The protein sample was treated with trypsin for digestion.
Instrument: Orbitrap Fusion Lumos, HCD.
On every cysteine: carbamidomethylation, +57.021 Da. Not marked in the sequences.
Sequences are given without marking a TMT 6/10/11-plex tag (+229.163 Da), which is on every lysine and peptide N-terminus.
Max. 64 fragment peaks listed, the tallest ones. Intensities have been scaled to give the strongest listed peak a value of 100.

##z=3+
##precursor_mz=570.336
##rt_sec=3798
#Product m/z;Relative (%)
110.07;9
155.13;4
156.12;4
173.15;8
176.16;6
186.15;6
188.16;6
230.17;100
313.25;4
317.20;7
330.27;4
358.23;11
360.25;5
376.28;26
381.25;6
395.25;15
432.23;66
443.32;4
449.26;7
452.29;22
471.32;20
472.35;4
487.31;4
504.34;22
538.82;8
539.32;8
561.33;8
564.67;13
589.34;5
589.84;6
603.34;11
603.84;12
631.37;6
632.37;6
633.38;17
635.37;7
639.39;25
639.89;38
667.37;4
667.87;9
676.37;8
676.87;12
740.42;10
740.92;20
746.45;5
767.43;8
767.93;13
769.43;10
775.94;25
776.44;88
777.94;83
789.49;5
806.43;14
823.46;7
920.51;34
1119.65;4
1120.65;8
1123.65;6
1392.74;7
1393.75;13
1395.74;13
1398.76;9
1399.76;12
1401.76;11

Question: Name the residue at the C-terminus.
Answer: The residue is lysine (K).

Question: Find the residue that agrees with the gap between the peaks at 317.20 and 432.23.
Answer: Subtraction gives 115.03, which matches the residue mass of aspartate (D) (115.03).

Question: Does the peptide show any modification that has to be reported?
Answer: Yes, the following: oxidation to kynurenine on W5.

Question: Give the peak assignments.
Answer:
* 230.17 = intact tag
* 317.20 = b1
* 376.28 = y1
* 395.25 = b3++
* 432.23 = b2
* 487.31 = y2-NH3
* 504.34 = y2
* 538.82 = b5++
* 539.32 = b5++ isotope
* 603.34 = b6++
* 603.84 = b6++ isotope
* 633.38 = y3
* 639.39 = y6++
* 639.89 = y6++ isotope
* 667.37 = b7++
* 789.49 = b3
* 806.43 = y4-NH3
* 823.46 = y4
* 920.51 = y5

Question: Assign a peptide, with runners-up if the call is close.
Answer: SDKPW[Trp->Kynurenin]EQK (90%)